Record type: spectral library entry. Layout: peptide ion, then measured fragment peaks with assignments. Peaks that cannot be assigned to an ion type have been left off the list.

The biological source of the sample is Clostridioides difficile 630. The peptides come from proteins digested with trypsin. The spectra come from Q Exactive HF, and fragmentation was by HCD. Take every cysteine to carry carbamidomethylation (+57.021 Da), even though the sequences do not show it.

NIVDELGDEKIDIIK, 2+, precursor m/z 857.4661
129.1022 15 y1-H2O
130.0865 12 y1-NH3
147.1136 16 y1
200.1395 100 a2
215.1026 4 internal VD
227.1759 2 internal II
228.1346 60 b2
229.1182 7 internal ID
245.0766 10 internal DE
260.1954 12 y2
327.2022 13 b3
344.1460 10 internal VDE
358.1605 3 internal DEL
371.2288 3 internal EKI
373.2823 3 y3
442.2302 4 b4
488.3056 10 y4
571.2728 4 b5
583.3715 3 y5-H2O
601.3939 3 y5
743.9033 11 y13^2
1030.5763 36 y9
1143.6593 14 y10
1272.7002 10 y11
1341.6492 4 b12
1387.7252 25 y12
1454.7285 4 b13
1486.8010 13 y13
Reliability: 99%

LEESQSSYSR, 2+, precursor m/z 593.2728
101.0712 1 imm Q
102.0553 11 imm E
136.0757 3 imm Y
158.0927 2 y1-NH3
175.1196 11 y1
198.0879 2 internal SQ-H2O
199.0709 5 internal ES-H2O
215.1393 95 a2
216.0978 7 internal SQ
217.0813 2 internal ES
225.1210 2 b2-H2O
231.0963 3 internal EE-CO
241.0820 3 internal EE-H2O
243.1342 58 b2
245.1247 3 y2-NH3
259.0927 6 internal EE
262.1505 8 y2
327.1299 6 internal ESQ-H2O
345.1412 1 internal ESQ
355.1641 1 y6-H2O^2
372.1761 7 b3
399.1722 2 y7-NH3^2
425.2134 9 y3
512.2471 21 y4
599.2791 53 y5
710.3107 10 y6-NH3
727.3372 21 y6
796.3594 5 y7-H2O
797.3437 3 y7-NH3
814.3707 69 y7
925.4045 16 y8-H2O
943.4124 100 y8
1072.4575 24 y9
Reliability: 99%

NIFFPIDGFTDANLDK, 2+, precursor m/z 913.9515
120.0811 55 imm F
129.1021 4 y1-H2O
147.1130 7 y1
183.1497 18 internal PI-CO
200.1396 100 a2
211.1437 7 internal PI
228.1345 86 b2
245.1302 2 internal FP
262.1402 2 y2
267.1488 9 internal FF-CO
295.1438 2 internal FF
326.1711 12 internal PID
347.2080 2 a3
358.1792 7 b3-NH3
375.2022 73 b3
473.2373 3 internal FPID
489.2661 4 y4
522.2693 2 b4
560.3036 16 y5
653.3212 10 y12^2
675.3328 7 y6
726.8536 2 y13^2
776.3759 10 y7
980.4666 27 y9
1095.4952 29 y10
1208.5787 8 y11
1287.6298 3 y12-H2O
1305.6360 66 y12
1452.6946 10 b13
1599.7627 6 y14
Reliability: 99%